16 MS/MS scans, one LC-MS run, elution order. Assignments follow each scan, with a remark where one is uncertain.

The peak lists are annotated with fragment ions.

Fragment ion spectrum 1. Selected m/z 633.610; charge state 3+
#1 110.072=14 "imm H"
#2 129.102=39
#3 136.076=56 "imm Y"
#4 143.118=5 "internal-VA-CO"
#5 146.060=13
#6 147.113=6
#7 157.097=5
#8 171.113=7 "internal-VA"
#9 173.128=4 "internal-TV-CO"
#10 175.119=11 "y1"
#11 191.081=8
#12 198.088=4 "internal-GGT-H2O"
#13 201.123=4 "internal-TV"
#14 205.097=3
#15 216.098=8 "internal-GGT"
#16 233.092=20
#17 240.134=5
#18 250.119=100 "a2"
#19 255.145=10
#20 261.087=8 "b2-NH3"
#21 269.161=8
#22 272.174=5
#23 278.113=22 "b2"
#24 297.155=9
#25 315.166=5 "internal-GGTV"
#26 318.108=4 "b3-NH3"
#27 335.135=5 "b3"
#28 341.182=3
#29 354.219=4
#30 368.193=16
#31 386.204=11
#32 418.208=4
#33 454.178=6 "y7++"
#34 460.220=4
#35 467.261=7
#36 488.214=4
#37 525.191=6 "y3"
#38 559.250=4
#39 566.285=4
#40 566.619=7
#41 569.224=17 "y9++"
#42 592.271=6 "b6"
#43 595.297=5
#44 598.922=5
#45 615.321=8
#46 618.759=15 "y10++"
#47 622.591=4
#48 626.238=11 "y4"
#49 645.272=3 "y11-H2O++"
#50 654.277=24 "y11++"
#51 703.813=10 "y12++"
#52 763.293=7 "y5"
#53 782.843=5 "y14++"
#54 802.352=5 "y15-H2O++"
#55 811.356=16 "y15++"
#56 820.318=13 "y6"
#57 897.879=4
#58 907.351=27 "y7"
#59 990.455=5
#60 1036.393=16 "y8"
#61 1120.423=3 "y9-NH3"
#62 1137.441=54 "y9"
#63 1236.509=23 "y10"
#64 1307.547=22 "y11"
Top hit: NYGGTVAVTESGHTC(cys)QR (strong)

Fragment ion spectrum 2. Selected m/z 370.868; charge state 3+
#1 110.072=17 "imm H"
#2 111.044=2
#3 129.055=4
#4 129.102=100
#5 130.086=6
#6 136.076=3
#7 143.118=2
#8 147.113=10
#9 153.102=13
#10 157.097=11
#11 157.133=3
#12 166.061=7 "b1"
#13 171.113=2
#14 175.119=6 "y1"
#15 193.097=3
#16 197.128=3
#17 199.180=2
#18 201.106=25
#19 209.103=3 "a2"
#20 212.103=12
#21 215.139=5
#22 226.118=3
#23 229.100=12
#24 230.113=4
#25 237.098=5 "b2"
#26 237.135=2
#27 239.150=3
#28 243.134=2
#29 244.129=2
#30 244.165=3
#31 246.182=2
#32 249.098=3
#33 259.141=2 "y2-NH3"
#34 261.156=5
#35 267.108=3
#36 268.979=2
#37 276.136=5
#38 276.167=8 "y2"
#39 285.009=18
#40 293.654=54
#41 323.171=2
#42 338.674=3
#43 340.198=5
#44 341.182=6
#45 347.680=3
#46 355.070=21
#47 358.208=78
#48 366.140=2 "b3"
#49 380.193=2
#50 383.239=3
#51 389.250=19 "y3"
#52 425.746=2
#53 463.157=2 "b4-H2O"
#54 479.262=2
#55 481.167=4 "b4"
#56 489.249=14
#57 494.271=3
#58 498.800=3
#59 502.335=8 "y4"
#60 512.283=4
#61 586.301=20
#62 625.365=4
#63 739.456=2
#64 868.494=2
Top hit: (fo)-HAEDKLITR (very weak)

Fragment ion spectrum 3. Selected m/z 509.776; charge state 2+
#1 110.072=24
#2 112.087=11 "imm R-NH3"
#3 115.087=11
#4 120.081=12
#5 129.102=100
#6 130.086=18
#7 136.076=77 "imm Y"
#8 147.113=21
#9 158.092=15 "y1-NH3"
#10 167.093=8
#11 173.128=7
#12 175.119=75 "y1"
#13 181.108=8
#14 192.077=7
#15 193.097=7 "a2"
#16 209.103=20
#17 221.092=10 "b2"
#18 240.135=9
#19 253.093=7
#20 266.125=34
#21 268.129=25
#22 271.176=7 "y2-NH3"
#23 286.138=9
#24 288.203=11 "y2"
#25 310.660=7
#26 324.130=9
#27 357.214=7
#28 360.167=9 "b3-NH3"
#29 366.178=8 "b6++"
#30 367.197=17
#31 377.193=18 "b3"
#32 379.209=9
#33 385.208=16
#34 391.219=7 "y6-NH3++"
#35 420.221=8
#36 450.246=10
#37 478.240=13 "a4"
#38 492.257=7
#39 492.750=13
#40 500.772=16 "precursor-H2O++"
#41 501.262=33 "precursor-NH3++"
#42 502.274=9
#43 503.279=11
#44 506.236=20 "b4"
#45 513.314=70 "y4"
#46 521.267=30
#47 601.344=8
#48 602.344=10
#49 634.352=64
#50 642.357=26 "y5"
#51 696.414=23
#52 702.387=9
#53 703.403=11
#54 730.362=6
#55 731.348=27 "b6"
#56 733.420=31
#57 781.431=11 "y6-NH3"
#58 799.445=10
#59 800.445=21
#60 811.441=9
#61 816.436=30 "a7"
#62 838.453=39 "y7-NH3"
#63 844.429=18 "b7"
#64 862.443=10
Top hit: YGREPQLR (strong)

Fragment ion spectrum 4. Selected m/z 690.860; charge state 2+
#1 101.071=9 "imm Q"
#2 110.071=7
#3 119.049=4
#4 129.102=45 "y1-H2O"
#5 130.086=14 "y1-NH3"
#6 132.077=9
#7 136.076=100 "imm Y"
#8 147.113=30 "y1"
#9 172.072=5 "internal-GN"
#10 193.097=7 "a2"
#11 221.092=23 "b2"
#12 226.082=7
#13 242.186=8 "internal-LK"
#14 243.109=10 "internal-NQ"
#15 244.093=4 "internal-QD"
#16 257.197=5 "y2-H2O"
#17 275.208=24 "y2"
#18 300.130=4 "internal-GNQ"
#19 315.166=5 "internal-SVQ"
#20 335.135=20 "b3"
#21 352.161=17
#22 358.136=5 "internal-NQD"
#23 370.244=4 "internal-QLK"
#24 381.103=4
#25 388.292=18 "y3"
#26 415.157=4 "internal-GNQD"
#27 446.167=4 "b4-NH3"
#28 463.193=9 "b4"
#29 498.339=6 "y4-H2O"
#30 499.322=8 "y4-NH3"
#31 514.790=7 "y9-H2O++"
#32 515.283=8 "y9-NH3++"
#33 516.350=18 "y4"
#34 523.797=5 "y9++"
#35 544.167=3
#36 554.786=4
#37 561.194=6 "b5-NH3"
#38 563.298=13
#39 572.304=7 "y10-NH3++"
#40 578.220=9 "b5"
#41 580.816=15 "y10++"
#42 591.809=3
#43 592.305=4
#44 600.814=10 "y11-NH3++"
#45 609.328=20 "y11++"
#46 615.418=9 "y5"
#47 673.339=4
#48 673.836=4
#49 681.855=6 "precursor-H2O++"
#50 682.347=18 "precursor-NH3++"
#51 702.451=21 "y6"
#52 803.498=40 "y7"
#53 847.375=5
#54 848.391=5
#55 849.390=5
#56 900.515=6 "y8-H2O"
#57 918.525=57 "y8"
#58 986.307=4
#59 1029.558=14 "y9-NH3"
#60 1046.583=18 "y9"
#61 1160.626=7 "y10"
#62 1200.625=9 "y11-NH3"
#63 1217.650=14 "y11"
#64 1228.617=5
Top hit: YGNQDTSVQLKK (very strong)

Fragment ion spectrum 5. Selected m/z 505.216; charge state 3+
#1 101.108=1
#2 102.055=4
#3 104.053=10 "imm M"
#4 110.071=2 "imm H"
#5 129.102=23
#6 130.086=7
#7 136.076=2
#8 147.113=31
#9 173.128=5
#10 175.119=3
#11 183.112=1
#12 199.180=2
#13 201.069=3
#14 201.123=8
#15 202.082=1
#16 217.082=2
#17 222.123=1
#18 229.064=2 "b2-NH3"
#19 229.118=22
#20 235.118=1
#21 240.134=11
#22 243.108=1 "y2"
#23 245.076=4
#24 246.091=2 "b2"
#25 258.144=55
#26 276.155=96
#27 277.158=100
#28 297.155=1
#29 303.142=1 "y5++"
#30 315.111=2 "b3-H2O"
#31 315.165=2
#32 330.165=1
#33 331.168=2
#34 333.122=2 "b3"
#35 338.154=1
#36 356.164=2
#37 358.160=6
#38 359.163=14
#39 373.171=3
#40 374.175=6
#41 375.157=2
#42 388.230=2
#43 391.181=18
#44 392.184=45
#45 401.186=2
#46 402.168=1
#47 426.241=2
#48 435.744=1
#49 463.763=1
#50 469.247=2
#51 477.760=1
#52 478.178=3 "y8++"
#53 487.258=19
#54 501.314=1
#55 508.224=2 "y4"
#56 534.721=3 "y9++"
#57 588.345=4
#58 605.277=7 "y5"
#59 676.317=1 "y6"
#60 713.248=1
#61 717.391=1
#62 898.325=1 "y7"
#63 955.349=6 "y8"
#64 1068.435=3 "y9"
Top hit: MNSLLGC(cys)APHQHS (weak)

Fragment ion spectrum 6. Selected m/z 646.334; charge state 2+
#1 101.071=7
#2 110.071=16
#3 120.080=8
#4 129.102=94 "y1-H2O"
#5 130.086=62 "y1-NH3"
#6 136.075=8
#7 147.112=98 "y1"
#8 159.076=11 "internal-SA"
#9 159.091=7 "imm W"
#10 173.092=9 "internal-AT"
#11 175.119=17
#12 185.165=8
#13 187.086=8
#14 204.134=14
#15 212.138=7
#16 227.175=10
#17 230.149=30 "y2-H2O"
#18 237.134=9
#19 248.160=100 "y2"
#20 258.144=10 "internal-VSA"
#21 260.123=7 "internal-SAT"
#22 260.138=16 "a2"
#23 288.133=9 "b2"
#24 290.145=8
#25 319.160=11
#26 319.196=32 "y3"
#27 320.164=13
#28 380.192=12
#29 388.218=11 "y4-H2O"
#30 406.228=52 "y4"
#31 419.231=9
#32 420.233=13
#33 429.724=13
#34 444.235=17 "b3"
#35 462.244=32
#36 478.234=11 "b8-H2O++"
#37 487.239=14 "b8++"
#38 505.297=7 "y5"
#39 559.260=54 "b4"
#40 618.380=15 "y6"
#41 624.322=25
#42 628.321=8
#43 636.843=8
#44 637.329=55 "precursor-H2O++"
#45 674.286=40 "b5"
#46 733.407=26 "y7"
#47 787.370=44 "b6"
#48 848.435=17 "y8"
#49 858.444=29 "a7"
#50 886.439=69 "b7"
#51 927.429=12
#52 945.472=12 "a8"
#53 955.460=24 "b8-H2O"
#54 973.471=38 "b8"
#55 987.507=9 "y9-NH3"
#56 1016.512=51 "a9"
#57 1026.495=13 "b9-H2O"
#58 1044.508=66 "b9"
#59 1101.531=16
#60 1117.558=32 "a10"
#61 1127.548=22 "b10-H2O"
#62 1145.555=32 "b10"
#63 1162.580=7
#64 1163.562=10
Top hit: TWRN(deam)DLVSATK (very strong)

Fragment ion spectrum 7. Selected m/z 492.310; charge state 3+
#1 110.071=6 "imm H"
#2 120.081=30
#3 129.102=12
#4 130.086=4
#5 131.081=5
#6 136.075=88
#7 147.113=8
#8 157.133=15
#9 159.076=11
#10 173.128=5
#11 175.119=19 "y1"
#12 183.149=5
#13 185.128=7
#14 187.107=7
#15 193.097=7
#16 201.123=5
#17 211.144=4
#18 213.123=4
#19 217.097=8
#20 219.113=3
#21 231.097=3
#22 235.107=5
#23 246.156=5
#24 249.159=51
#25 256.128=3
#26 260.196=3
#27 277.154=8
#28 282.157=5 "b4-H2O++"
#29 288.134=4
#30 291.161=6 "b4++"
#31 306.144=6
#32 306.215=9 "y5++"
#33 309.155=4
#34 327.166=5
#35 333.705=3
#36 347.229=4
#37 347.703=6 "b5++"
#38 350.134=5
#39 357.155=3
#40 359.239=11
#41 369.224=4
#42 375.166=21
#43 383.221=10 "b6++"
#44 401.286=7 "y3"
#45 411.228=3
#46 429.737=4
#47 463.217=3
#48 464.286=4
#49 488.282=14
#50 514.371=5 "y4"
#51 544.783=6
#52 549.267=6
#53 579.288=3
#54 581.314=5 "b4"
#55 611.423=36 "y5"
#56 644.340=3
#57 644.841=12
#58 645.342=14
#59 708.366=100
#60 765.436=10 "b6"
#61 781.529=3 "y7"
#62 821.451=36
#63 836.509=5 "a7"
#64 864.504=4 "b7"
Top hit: RHTK(cm)LAVPIILR (moderate)

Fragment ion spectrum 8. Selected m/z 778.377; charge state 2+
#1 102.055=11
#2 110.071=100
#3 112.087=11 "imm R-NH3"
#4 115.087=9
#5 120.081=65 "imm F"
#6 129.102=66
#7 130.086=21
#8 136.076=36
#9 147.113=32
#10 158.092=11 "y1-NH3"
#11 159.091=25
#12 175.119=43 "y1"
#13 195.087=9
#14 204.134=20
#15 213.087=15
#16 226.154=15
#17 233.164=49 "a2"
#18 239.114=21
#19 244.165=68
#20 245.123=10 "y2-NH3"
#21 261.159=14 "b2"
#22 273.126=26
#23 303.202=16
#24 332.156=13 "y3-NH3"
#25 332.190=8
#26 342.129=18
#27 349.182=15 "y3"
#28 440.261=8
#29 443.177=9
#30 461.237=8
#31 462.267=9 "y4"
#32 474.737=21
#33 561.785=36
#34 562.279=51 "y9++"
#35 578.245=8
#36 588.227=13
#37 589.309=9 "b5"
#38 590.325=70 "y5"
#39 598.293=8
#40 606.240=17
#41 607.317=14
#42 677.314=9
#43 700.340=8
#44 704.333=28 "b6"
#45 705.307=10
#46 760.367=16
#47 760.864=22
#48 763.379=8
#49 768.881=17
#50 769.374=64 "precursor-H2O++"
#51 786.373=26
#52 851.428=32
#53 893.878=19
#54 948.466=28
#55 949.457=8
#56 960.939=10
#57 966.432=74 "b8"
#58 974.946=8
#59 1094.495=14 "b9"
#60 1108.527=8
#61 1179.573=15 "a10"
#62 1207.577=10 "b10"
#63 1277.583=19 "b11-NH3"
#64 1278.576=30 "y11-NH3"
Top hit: FLGDRDFN(deam)QLSSR (very strong)

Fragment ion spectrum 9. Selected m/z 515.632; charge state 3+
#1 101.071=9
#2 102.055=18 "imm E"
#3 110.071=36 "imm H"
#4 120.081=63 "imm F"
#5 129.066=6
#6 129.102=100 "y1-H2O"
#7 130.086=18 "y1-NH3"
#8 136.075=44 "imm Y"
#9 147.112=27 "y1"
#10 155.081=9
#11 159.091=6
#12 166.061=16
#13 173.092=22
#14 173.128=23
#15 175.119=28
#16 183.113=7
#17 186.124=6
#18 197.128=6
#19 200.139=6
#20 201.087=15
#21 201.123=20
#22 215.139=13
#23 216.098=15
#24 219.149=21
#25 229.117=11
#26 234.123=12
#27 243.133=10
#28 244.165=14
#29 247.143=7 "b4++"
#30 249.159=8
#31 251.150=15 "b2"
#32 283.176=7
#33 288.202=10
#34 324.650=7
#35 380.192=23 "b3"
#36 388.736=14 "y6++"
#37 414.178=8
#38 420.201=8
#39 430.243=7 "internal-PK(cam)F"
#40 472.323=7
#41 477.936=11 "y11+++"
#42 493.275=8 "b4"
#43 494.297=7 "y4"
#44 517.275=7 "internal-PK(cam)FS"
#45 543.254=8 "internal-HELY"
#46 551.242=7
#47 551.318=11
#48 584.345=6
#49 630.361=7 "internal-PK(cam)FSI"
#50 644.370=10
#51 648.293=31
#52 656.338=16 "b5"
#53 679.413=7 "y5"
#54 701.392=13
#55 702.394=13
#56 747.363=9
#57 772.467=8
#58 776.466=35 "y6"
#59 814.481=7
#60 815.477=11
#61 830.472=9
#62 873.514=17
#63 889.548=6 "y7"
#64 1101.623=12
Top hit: IHELYLPK(cam)FSIK (moderate)

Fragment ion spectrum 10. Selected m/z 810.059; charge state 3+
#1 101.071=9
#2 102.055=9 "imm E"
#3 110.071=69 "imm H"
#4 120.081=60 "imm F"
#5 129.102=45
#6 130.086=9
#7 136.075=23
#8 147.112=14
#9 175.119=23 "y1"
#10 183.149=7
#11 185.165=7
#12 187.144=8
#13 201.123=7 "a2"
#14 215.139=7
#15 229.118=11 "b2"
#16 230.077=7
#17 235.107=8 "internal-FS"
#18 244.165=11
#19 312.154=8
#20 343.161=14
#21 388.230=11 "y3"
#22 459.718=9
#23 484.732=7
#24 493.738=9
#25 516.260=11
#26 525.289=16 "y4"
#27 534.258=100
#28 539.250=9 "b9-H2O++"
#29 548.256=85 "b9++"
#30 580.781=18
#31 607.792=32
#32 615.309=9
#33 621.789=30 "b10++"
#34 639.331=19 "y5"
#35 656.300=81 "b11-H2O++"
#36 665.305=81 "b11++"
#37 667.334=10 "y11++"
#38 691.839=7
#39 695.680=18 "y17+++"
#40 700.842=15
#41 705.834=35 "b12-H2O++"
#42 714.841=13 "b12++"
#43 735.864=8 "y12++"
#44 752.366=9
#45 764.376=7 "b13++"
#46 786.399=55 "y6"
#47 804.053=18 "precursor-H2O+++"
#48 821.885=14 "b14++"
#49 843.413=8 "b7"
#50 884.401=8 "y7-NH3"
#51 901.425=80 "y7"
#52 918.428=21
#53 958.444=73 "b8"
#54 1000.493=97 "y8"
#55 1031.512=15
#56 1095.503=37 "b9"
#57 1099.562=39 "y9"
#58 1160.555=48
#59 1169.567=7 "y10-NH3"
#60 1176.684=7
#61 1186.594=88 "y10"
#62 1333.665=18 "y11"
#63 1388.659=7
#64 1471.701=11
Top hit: LDDLRTEDHFSVVDFNHNVR (very strong)

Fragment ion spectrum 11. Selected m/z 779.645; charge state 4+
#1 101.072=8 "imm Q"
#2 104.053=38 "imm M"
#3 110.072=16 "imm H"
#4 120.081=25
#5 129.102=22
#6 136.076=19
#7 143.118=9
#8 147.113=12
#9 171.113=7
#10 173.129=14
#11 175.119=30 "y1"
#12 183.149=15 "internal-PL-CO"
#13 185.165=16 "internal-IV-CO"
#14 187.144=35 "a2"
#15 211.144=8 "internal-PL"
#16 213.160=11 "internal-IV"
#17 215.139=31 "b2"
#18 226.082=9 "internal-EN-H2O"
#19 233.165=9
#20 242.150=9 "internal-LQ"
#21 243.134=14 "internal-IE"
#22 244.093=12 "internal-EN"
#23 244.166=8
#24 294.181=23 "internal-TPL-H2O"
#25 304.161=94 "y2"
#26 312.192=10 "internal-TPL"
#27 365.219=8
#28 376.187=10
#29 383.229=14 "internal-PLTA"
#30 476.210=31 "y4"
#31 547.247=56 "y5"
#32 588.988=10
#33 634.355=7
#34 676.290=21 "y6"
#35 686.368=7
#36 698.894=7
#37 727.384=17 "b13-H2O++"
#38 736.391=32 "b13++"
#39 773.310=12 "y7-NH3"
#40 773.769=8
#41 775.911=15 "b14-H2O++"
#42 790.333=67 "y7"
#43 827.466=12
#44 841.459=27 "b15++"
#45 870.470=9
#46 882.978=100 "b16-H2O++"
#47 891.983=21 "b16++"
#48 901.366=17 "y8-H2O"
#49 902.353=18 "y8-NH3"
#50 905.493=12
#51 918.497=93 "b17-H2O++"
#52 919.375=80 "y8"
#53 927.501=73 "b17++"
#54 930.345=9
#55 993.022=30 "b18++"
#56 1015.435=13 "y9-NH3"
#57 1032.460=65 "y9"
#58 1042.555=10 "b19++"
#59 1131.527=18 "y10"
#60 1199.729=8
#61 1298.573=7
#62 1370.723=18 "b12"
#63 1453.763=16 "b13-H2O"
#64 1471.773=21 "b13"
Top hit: TILQMSLD(-h2o)HHIVTPLTAMVIENEAGDER (weak) / TILQMS(-h2o)LDHHIVTPLTAMVIENEAGDER (very weak) / TILQMSLDHHIVT(-h2o)PLTAMVIENEAGDER (very weak)
Same sequence; the site is what is uncertain.

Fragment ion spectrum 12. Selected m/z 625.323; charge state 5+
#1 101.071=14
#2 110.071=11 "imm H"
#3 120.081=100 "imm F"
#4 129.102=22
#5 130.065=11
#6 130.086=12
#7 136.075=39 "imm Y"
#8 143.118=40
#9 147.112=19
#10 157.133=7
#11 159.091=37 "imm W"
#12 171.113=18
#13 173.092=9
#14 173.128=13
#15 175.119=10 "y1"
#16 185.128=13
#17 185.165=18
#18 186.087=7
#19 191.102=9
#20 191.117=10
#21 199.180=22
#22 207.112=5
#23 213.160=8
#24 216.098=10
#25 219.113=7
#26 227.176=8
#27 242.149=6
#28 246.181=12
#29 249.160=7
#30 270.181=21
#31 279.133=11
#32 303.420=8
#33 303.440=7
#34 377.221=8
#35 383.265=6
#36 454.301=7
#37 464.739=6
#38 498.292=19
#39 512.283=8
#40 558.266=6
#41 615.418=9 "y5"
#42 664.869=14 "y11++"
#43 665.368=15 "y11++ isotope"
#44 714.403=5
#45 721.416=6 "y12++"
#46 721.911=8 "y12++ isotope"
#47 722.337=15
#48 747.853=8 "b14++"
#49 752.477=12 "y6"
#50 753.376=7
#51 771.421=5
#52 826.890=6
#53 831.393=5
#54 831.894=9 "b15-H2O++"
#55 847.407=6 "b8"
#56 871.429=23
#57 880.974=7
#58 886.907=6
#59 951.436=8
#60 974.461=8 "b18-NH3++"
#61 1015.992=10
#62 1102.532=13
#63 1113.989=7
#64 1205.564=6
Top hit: RGFGSLNDKGEGEFWLGNEYLHLLTLR as its M+1 isotope (strong)

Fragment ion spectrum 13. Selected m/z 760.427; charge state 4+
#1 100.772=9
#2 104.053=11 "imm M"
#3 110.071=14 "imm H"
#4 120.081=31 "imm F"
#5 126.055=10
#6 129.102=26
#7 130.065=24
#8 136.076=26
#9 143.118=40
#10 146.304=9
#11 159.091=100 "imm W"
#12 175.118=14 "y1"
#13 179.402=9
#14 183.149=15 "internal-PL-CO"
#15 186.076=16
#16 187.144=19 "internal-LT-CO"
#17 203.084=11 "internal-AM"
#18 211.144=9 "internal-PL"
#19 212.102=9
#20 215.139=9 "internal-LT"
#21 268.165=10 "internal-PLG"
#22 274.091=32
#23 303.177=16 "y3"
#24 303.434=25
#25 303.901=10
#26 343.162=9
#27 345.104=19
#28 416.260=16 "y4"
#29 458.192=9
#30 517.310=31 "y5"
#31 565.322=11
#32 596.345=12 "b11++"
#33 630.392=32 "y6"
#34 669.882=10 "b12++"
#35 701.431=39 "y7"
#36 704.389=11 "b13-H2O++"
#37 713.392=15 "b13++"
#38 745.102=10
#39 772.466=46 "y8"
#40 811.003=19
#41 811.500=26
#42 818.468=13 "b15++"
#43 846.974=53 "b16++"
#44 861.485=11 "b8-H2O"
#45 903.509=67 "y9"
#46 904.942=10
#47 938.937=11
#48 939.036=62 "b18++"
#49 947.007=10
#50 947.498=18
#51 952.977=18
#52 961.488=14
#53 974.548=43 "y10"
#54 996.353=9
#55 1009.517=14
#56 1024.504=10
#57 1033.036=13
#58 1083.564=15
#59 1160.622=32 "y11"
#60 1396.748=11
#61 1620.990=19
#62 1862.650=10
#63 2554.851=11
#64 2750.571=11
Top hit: KISLKHDGNVVFSPLGLAWAMAALTLGAR as its M+2 isotope (very strong)

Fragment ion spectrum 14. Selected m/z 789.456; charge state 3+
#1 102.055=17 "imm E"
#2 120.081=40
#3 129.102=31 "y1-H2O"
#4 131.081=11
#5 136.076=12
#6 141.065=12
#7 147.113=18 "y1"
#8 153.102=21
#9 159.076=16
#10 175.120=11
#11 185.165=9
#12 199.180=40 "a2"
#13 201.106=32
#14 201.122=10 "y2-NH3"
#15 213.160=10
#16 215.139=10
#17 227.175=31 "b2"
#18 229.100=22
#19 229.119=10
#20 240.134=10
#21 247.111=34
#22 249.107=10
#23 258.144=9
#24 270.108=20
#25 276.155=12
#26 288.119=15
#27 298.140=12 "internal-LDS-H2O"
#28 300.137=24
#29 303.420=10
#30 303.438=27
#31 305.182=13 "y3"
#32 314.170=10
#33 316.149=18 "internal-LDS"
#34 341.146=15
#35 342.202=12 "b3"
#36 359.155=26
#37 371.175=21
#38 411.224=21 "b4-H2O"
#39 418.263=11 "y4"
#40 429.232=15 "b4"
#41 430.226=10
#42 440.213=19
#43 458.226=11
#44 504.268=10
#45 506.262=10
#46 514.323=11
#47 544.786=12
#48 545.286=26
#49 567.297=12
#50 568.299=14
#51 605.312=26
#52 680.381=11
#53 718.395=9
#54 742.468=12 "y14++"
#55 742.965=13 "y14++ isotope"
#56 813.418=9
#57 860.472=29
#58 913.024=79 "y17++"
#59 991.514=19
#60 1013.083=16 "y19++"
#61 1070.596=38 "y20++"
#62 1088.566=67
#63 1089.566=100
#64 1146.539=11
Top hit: LLDSLPEDTRLILLN(deam)AVALSAK (moderate)

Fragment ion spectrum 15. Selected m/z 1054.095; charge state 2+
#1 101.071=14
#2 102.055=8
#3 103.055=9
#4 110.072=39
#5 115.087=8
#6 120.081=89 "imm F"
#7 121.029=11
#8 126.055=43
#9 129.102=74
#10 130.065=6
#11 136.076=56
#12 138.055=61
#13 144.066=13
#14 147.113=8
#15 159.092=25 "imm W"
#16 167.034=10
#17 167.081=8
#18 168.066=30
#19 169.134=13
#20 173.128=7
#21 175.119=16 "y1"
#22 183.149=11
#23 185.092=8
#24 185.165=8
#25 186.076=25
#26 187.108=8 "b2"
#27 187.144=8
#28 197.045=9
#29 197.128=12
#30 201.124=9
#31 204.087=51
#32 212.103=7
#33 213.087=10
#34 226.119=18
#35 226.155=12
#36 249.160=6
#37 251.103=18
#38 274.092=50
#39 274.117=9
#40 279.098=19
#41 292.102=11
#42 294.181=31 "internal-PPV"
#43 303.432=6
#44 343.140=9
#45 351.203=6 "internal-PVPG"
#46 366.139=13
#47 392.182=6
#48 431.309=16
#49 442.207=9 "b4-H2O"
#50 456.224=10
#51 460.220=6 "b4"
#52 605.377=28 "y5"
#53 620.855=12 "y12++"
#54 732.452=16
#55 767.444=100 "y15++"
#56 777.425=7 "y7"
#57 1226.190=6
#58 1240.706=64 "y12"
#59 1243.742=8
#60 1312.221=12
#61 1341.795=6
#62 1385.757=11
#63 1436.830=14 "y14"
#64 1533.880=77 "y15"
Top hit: VSWSLPPVPGPLVGDGFLLR as its M+1 isotope (strong)

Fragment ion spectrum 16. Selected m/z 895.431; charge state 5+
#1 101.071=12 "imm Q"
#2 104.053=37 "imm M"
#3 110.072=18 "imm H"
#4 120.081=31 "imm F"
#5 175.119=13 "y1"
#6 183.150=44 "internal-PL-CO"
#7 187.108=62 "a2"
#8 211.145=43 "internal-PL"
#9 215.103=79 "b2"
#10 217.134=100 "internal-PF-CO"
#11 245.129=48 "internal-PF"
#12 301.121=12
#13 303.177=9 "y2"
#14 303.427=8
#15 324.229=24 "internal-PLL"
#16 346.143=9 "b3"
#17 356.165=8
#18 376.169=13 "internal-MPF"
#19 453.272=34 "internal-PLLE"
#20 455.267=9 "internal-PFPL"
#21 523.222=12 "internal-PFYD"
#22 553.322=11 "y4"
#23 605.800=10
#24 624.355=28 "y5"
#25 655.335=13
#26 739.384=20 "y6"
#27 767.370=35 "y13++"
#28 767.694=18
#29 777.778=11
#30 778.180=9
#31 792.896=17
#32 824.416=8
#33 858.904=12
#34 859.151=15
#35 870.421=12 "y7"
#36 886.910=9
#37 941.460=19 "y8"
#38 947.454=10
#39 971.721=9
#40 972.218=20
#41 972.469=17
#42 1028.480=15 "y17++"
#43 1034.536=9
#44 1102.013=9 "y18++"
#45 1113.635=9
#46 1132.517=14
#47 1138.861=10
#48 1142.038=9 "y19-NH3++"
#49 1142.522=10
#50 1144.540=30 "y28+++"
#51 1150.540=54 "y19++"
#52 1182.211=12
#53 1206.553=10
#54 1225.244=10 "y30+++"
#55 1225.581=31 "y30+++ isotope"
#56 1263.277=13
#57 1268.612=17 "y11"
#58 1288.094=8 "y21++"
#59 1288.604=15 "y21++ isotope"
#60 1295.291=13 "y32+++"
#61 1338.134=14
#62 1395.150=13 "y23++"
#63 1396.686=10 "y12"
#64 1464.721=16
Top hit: N(deam)VMPFPLLEPFNFHDVFQPFYDMIHQAQQAMDAHLQR (strong)

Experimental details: Digestion was done with trypsin. Which instrument? Q Exactive HF-X.